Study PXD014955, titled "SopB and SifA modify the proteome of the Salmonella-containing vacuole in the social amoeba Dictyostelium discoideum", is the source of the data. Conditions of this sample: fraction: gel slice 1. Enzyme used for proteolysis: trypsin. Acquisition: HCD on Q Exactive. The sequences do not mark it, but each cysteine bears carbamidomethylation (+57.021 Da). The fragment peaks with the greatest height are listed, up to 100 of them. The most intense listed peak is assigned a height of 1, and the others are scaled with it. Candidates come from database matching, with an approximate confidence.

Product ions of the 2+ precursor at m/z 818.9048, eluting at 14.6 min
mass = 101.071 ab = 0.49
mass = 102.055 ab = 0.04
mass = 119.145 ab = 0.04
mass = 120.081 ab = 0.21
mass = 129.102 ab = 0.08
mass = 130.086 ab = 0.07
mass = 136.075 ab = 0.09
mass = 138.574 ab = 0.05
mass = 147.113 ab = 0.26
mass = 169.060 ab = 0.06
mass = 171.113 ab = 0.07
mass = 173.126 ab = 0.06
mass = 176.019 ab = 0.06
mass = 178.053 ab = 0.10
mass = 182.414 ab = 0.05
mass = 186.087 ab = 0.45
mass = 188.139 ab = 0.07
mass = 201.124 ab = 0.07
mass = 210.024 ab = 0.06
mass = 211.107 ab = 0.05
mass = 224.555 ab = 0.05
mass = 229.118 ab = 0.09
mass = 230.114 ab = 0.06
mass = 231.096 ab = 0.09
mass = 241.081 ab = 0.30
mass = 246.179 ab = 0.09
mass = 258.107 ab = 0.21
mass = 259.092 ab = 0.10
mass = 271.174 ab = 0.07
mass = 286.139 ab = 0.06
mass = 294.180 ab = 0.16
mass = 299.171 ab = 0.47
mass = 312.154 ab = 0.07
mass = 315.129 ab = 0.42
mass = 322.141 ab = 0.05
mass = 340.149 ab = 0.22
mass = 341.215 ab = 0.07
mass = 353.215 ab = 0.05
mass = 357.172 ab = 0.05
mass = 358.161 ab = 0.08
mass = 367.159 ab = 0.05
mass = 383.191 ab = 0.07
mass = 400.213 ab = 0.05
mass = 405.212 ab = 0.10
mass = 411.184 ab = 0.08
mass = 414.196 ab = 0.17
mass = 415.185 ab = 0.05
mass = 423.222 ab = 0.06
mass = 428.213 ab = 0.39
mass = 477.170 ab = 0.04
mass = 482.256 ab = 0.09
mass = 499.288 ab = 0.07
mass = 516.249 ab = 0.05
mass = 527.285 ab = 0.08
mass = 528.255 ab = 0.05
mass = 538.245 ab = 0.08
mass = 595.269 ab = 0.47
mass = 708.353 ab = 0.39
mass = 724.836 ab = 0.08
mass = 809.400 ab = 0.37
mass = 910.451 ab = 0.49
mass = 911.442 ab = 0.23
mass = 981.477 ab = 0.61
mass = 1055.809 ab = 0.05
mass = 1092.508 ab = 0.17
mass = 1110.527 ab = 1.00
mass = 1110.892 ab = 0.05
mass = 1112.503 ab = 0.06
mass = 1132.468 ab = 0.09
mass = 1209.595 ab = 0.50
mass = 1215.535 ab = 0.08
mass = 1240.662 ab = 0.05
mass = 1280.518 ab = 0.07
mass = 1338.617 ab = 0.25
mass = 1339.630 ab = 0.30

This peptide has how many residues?
Residue count: 15.

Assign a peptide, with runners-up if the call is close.
IGQEVEATTLGDEFK
Probability: 99%
Competing matches: nothing close

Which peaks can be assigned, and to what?
mz,ion
101.07,imm. Q
102.06,imm. E
120.08,imm. F
129.10,y1-H2O+
130.09,y1-NH3+
147.11,y1+
171.11,b2+
186.09,internal GQ
201.12,internal EV-CO
211.11,internal EV-H2O
229.12,internal EV
230.11,internal QE-CO
258.11,internal QE
271.17,a3+
286.14,internal LGD
294.18,y2+
299.17,b3+
315.13,internal GQE
340.15,internal EVE-H2O
358.16,internal EVE
405.21,y3-H2O+
411.18,b4-NH3+
414.20,internal GQEV
423.22,y3+
428.21,b4+
499.29,a5+
527.29,b5+
538.25,y4+
595.27,y5+
708.35,y6+
809.40,y7+
910.45,y8+
911.44,b9-H2O+
981.48,y9+
1092.51,y10-H2O+
1110.53,y10+
1209.60,y11+